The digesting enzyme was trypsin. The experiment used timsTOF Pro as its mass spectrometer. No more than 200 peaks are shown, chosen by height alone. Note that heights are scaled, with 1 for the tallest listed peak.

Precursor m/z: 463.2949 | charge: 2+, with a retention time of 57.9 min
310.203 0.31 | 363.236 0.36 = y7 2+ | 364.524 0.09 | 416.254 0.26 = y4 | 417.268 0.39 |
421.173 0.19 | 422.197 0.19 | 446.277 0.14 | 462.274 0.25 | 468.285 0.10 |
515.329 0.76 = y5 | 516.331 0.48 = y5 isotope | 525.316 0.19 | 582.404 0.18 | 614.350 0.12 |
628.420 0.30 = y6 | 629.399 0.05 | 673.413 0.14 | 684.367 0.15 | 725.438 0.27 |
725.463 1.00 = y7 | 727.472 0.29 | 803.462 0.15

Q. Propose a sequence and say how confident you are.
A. SIPIVLAGR
Est. probability: 99%
Also possible: none

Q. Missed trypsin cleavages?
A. Missed cleavages: none.